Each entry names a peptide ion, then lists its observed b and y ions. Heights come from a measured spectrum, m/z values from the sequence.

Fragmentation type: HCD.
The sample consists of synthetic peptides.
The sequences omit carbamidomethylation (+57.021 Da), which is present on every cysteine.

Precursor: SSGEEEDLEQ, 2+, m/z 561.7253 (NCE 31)
147.076 (100) [y1]
175.071 (6) [b2]
232.093 (1) [b3]
276.119 (9) [y2]
361.135 (6) [b4]
490.178 (5) [b5]
504.230 (1) [y4]
619.221 (6) [b6]
633.273 (1) [y5]
734.247 (18) [b7]
847.332 (7) [b8]
976.374 (3) [b9]

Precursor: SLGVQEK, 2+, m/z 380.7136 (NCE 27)
147.113 (3) [y1]
201.123 (23) [b2]
258.145 (7) [b3]
276.155 (7) [y2]
337.198 (3) [y6(2+)]
404.214 (7) [y3]
503.282 (5) [y4]
560.304 (100) [y5]
673.388 (3) [y6]

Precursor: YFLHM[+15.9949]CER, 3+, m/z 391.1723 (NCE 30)
175.119 (42) [y1]
304.162 (5) [y2]
311.139 (5) [b2]
374.647 (100) [y5(2+)]
431.189 (32) [y6(2+)]
464.192 (31) [y3]
504.723 (14) [y7(2+)]
611.228 (43) [y4]
748.286 (23) [y5]

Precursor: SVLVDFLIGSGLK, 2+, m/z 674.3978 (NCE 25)
147.113 (6) [y1]
187.108 (66) [b2]
260.197 (1) [y2]
300.192 (79) [b3]
317.218 (6) [y3]
399.260 (18) [b4]
404.250 (9) [y4]
417.758 (1) [y8(2+)]
461.272 (36) [y5]
514.287 (6) [b5]
524.805 (1) [y10(2+)]
574.356 (26) [y6]
581.348 (21) [y11(2+)]
630.882 (1) [y12(2+)]
661.356 (4) [b6]
687.440 (19) [y7]
774.440 (5) [b7]
834.508 (25) [y8]
887.524 (3) [b8]
944.545 (1) [b9]
949.535 (100) [y9]
1031.577 (1) [b10]
1048.604 (60) [y10]
1088.599 (1) [b11]
1161.688 (43) [y11]
1201.683 (1) [b12]

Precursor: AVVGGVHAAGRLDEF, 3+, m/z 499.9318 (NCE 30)
166.086 (6) [y1]
171.113 (22) [b2]
508.251 (23) [y9(2+)]
557.786 (2) [y10(2+)]
586.296 (5) [y11(2+)]
614.807 (39) [y12(2+)]
664.341 (100) [y13(2+)]
713.875 (4) [y14(2+)]
736.362 (3) [y6]
807.400 (13) [y7]
878.437 (19) [y8]
1015.496 (7) [y9]

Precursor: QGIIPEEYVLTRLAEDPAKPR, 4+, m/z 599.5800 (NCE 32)
175.119 (5) [y1]
186.087 (9) [b2]
272.172 (6) [y2]
284.682 (40) [y5(2+)]
299.171 (25) [b3]
342.195 (8) [y6(2+)]
400.267 (5) [y3]
406.717 (1) [y7(2+)]
412.255 (4) [b4]
456.265 (1) [y12(3+)]
471.304 (6) [y4]
489.288 (2) [y13(3+)]
498.777 (1) [y9(2+)]
543.642 (5) [y14(3+)]
568.357 (44) [y5]
576.828 (3) [y10(2+)]
586.656 (3) [y15(3+)]
627.352 (13) [y11(2+)]
629.671 (3) [y16(3+)]
638.351 (1) [b6]
662.021 (100) [y17(3+)]
683.383 (3) [y6]
683.894 (31) [y12(2+)]
699.716 (10) [y18(3+)]
700.383 (6) [b12(2+)]
733.428 (24) [y13(2+)]
792.443 (6) [b14(2+)]
812.426 (3) [y7]
814.960 (20) [y14(2+)]
879.481 (29) [y15(2+)]
883.463 (3) [y8]
914.478 (2) [b16(2+)]
944.002 (17) [y16(2+)]
992.529 (9) [y17(2+)]
1062.570 (2) [b19(2+)]

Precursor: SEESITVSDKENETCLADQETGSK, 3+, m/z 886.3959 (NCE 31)
147.113 (11) [y1]
217.082 (100) [b2]
234.145 (9) [y2]
291.166 (24) [y3]
346.124 (33) [b3]
392.214 (37) [y4]
433.157 (25) [b4]
521.257 (16) [y5]
546.241 (5) [b5]
554.751 (2) [y10(2+)]
647.288 (6) [b6]
649.315 (33) [y6]
660.302 (9) [b12(2+)]
764.342 (40) [y7]
775.347 (2) [b14(2+)]
835.379 (62) [y8]
855.386 (13) [y15(2+)]
912.899 (5) [y16(2+)]
947.423 (6) [b17(2+)]
948.463 (33) [y9]
956.415 (26) [y17(2+)]
1005.950 (15) [y18(2+)]
1056.474 (29) [y19(2+)]
1108.494 (24) [y10]
1113.016 (4) [y20(2+)]
1156.531 (10) [y21(2+)]
1205.553 (4) [b11]
1209.542 (21) [y11]
1212.521 (4) [b22(2+)]
1221.053 (5) [y22(2+)]
1319.596 (3) [b12]
1338.584 (6) [y12]
1452.627 (10) [y13]
1581.670 (8) [y14]